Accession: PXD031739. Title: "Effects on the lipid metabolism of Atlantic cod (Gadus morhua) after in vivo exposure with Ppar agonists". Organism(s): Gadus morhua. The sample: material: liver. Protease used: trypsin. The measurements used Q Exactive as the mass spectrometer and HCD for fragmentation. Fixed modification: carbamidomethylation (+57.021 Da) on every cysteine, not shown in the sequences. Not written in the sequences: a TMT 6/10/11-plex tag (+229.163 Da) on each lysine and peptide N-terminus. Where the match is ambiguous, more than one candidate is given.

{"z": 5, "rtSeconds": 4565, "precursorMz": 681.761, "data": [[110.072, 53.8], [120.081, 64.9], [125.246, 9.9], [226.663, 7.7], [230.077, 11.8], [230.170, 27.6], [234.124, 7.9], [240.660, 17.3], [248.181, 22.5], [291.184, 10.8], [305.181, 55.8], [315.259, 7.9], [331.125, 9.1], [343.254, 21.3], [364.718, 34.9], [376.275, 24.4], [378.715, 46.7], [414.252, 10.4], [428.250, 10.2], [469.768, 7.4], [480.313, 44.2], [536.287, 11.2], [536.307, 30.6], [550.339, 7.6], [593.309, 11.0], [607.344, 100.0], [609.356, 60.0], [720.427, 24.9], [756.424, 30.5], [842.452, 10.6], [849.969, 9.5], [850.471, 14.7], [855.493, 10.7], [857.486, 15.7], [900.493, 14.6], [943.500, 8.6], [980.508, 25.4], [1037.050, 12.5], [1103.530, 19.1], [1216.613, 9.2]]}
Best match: IHEFVTDNFLCTGGIRPFVDHIACK (99%)
Modifications: only the fixed ones; Elemental formula: C148[13C]8H240N38[15N]2O41S2; Calculated monoisotopic mass: 3403.7575 Da; Cleavages seen: 16 of 24; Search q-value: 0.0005; Protein: C3/C5 convertase (LOC115546677, A0A8C4YX50); Location: 641-665; Precursor neutral mass: 3403.769 Da
Fragment assignments: y3 607.34 | imm. F 120.08 | b3 609.36 | b3 2+ 305.18 | imm. H 110.07 | b4 2+ 378.72 | b2 480.31 | y2 536.31 | b4 756.42 | whole tag 230.17 | y15 2+ 980.51 | y4 720.43 | y1 376.28 | b1 343.25 | b2 2+ 240.66 | y5 857.49 | y13 2+ iso1 850.47 | y14 2+ 900.49 | y16 2+ 1037.05 | internal DN 230.08 | b7 2+ 536.29 | b8 2+ 593.31 | b5 855.49 | b5 2+ 428.25 | y13 2+ 849.97 | y19-NH3 2+ 1216.61 | internal TDN 331.13 | a1 315.26 | b6-H2O 2+ 469.77